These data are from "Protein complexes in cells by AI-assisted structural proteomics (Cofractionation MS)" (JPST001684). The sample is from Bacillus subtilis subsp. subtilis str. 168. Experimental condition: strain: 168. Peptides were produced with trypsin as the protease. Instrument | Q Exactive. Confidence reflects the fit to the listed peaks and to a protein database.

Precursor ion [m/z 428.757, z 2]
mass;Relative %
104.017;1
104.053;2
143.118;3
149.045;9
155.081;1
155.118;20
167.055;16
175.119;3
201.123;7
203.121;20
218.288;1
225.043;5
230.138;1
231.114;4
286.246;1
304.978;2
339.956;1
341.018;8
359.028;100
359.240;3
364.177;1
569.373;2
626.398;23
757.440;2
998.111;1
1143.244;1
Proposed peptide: VMGPLLAR
P(correct): 99%
Alternatives: none found
Modifications: none
Calculated mass: 855.5000 Da
Intensity explained: 24%
Bonds covered: 5 of 7
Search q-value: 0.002
From protein: UDP-N-acetylglucosamine 1-carboxyvinyltransferase 1 (murAA, P70965)
Organism: Bacillus subtilis
Precursor neutral mass: 855.499 Da
Termini: one end was not made by the enzyme
Labelled peaks: imm(M) = 104.053; y1 = 175.119; a2 = 203.121; b2 = 231.114; y3 = 359.240; y5 = 569.373; y6 = 626.398; y7 = 757.440